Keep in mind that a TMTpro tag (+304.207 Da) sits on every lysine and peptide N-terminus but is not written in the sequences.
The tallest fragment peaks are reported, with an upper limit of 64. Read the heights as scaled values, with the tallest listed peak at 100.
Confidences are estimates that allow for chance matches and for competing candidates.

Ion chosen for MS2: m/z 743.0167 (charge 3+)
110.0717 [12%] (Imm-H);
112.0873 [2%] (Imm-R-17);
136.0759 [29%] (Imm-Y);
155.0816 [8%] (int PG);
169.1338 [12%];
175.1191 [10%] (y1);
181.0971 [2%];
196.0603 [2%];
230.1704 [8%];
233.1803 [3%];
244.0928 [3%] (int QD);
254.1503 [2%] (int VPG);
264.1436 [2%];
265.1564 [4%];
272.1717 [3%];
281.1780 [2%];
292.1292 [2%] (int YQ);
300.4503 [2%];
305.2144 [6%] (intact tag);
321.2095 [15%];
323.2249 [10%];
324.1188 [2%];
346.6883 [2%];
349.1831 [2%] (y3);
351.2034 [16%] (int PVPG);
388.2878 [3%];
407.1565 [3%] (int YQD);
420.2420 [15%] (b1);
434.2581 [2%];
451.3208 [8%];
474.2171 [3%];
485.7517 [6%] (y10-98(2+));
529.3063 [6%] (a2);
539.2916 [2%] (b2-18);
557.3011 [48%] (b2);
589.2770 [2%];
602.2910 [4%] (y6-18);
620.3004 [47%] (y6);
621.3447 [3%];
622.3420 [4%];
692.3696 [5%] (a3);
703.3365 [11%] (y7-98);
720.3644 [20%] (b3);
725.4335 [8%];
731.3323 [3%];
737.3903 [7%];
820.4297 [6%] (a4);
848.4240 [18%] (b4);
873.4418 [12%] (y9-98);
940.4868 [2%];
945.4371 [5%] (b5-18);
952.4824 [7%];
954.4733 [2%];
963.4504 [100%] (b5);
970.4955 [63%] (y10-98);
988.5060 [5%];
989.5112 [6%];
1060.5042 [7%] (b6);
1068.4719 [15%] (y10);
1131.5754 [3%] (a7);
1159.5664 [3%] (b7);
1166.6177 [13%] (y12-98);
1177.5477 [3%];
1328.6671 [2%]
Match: DHYQDPVPGIT(ph)PSSSSR
Certainty: 98%
Next best: none
Mods: phosphorylation on T11 | Formula: C86[13C]7H145N24[15N]2O35P | Theoretical neutral mass: 2226.0279 Da | Share of listed intensity explained: 78% | Bonds covered: 10 of 16 | Protein match: Transcription elongation factor SPT6 (SUPT6H, Q7KZ85) | Residues: 1513-1529 | Organism: Homo sapiens | Order not shown by the fragments: P8-T11, P12-S14

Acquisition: In terms of species, the sample is from Homo sapiens. SP3 digestion with Lys-C/trypsin, serial TiO2 then Fe-NTA phosphopeptide enrichment, TMTpro labelling, high-pH reversed-phase fractionation into 12 fractions, nanoLC C18 on Q Exactive HF-X, MS2 by HCD. The sample: material: left ventricular myocardium. The proteins were cleaved with trypsin. Spectra were acquired on Q Exactive HF-X. Where isotope peaks gave a fragment's charge, it was converted to its singly charged m/z.